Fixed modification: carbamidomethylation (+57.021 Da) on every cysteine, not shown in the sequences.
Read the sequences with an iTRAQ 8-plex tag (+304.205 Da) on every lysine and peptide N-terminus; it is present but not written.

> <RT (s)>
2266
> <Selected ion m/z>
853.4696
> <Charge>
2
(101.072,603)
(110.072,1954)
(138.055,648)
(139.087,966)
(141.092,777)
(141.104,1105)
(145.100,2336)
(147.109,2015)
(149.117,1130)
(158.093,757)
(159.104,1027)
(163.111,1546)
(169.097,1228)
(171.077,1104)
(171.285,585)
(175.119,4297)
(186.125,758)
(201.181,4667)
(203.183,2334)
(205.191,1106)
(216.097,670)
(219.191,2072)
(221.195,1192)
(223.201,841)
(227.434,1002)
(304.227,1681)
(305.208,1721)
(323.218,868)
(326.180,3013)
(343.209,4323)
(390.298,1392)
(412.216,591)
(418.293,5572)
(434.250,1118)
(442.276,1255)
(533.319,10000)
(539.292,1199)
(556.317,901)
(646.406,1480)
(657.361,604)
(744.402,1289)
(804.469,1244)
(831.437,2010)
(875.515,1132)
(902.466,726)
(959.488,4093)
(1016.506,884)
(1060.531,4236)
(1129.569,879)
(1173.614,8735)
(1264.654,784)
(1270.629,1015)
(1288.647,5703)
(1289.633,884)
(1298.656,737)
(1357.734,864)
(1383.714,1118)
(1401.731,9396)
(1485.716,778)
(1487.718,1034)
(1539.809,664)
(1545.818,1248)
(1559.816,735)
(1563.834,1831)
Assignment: LDLTGASSTNVPAR (99%)
Modifications: only the fixed ones
Elemental formula: C65[13C]7H124N21[15N]O25
Monoisotopic mass: 1704.9313 Da
Matched intensity: 56%
Precursor neutral mass: 1704.925 Da
Fragment assignments: int. PA-CO at 141.104, y1-NH3 at 158.093, int. PA at 169.097, y1 at 175.119, int. TN at 216.097, y3-NH3 at 326.180, y3 at 343.209, a1 at 390.298, int. TNVP at 412.216, b1 at 418.293, y4 at 442.276, b2 at 533.319, y5-NH3 at 539.292, y5 at 556.317, b3 at 646.406, y6 at 657.361, y7 at 744.402, b5 at 804.469, y8 at 831.437, b6 at 875.515, y9 at 902.466, y10 at 959.488, y11 at 1060.531, y12 at 1173.614, b10 at 1264.654, y13-H2O at 1270.629, y13 at 1288.647

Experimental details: Sample origin: Capra hircus. Proteolytic enzyme: trypsin. Spectra from Q Exactive HF.